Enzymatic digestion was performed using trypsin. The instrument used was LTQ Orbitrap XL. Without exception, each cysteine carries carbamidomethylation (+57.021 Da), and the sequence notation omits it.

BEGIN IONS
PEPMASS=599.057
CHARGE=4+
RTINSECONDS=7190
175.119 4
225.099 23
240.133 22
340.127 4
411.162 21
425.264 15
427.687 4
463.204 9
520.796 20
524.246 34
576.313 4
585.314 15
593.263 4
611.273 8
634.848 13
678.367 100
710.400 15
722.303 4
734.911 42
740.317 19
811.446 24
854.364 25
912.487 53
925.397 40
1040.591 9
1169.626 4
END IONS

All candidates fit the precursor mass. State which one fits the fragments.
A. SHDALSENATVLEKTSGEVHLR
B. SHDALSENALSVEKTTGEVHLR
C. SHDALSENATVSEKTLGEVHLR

Answer: B

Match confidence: 99%
Ion assignments: 175.119: y1, 225.099: b2, 340.127: b3, 411.162: b4, 425.264: y3, 427.687: b8++, 463.204: b9++, 520.796: y9++, 524.246: b5, 576.313: y10-H2O++, 585.314: y10++, 593.263: b6-H2O, 611.273: b6, 634.848: y11++, 678.367: y12++, 710.400: y6, 722.303: b7-H2O, 734.911: y13++, 740.317: b7, 811.446: y7, 854.364: b8, 912.487: y8, 925.397: b9, 1040.591: y9, 1169.626: y10